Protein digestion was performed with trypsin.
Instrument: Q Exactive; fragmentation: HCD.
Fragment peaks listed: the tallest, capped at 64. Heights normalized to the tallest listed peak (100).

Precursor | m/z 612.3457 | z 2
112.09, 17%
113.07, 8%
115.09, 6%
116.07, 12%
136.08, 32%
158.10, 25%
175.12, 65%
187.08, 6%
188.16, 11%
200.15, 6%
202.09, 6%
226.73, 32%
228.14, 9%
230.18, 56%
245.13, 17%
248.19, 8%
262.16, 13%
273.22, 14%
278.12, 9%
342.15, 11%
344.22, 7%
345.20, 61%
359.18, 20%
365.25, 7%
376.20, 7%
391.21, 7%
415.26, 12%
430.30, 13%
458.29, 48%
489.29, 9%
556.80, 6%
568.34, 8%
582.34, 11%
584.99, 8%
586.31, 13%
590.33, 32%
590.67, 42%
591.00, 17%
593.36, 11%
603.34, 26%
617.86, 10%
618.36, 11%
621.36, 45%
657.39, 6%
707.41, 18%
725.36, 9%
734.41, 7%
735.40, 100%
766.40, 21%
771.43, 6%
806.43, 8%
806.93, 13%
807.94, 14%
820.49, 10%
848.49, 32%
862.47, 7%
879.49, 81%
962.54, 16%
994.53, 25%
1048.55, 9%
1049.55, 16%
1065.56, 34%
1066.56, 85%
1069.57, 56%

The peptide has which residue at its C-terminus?
R = arginine.

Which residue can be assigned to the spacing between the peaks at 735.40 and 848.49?
The gap comes to 113.09. The residue that fits is leucine or isoleucine (L/I), residue mass 113.08.

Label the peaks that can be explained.
* 175.12 = y1
* 262.16 = y2
* 376.20 = y3
* 489.29 = y4
* 603.34 = y5
* 766.40 = y6
* 879.49 = y7
* 345.20 = b1
* 458.29 = b2
* 621.36 = b3
* 735.40 = b4
* 848.49 = b5
* 962.54 = b6
* 158.10 = y1-NH3
* 245.13 = y2-NH3
* 359.18 = y3-NH3
* 586.31 = y5-NH3
* 862.47 = y7-NH3
* 430.30 = a2
* 593.36 = a3
* 707.41 = a4
* 820.49 = a5
* 200.15 = internal-NL-CO
* 202.09 = internal-NS
* 228.14 = internal-NL
* 278.12 = internal-YN
* 391.21 = internal-LYN
* 112.09 = R-NH3 immonium
* 136.08 = Y immonium
* 230.18 = intact tag

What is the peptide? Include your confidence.
[TMT6plex]-DLYNLNSR, very strong, 99%

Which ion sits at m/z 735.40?
m/z 735.40 represents b4, namely the first 4 residues (DLYN), charge 1+.

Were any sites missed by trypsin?
No, none.

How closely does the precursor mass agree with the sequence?
The theoretical m/z is 612.3327, which gives an error of +21.2 ppm.